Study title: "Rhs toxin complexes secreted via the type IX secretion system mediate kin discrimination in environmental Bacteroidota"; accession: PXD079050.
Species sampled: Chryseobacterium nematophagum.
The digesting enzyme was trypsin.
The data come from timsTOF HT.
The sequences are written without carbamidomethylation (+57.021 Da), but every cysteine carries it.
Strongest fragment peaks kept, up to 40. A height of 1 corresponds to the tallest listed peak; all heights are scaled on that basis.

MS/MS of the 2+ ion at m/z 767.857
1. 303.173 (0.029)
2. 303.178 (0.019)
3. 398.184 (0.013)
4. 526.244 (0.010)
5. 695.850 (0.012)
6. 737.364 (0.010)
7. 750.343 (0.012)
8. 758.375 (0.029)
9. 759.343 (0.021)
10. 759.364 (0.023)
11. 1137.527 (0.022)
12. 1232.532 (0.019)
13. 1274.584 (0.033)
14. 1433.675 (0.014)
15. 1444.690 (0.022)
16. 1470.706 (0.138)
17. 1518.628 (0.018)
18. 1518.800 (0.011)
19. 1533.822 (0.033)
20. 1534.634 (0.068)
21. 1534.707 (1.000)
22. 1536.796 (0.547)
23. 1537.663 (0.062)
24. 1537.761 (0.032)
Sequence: M[Oxidation]IHQGNKYEDQR
Match confidence: highly likely
Molecular formula: C63H99N21O22S; Calculated monoisotopic mass: 1533.6994 Da; Bond coverage: 4 of 11; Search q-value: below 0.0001; Order taken from the database: M1-I2, G5-D10, Q11-R12
What each peak is:
1. 303.173 (0.029) <?>
2. 303.178 (0.019) <y2>
3. 398.184 (0.013) <b3>
4. 526.244 (0.010) <b4>
5. 695.850 (0.012) <?>
6. 737.364 (0.010) <?>
7. 750.343 (0.012) <?>
8. 758.375 (0.029) <?>
9. 759.343 (0.021) <precursor-17(2+)>
10. 759.364 (0.023) <?>
11. 1137.527 (0.022) <y9>
12. 1232.532 (0.019) <b10>
13. 1274.584 (0.033) <y10>
14. 1433.675 (0.014) <?>
15. 1444.690 (0.022) <?>
16. 1470.706 (0.138) <?>
17. 1518.628 (0.018) <?>
18. 1518.800 (0.011) <?>
19. 1533.822 (0.033) <?>
20. 1534.634 (0.068) <?>
21. 1534.707 (1.000) <precursor>
22. 1536.796 (0.547) <?>
23. 1537.663 (0.062) <?>
24. 1537.761 (0.032) <?>